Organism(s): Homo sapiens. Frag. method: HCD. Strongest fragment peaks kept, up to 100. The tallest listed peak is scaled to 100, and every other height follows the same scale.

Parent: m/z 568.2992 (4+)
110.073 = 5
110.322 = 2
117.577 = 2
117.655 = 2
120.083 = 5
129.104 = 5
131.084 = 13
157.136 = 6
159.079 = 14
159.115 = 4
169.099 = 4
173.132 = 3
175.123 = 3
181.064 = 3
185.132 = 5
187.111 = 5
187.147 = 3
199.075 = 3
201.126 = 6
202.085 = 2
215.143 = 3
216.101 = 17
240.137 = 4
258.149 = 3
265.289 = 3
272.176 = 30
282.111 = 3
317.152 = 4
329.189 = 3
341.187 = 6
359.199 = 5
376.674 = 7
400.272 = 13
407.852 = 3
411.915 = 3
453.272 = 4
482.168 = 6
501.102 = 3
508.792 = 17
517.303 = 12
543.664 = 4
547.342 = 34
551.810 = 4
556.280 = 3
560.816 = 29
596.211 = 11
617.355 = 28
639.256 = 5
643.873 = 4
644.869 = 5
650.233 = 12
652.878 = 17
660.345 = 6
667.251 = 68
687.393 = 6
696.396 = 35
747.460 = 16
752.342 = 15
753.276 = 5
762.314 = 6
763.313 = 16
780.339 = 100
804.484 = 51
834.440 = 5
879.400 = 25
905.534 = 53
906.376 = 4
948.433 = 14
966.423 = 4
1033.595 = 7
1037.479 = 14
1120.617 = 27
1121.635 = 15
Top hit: (carb)-DWHGGAIVSALSQTGSLFKPR
Match probability: 90%
Alternatives: -
PTMs: carbamylation on the N-terminus | Precursor mass error: +3.2 ppm | Bonds covered: 13 of 20 | Protein match: Small ribosomal subunit protein mS29 (DAP3, P51398) | Location: 300-320
What each peak is:
y1+	175.123
y2+	272.176
y3+	400.272
y4+	547.342
y6+	747.460
y7+	804.484
y8+	905.534
y8++	453.272
y9+	1033.595
y9++	517.303
y10+	1120.617
y10++	560.816
y11++	617.355
y11+++	411.915
y12++	652.878
y13++	696.396
b7+	780.339
b10+	1037.479
y9-NH3++	508.792
y10-H2O++	551.810
y12-H2O++	643.873
y13-H2O++	687.393
b9-H2O+	948.433
int. SA-CO	131.084
int. AI-CO	157.136
int. SA	159.079
int. VS-CO	159.115
int. VS-H2O	169.099
int. LS-CO	173.132
int. AI	185.132
int. VS	187.111
int. LS	201.126
int. SQ	216.101
int. VSA-H2O	240.137
int. VSA	258.149
int. SQT	317.152
int. LSQ	329.189
int. SALS	359.199
Imm-H	110.073
Imm-F	120.083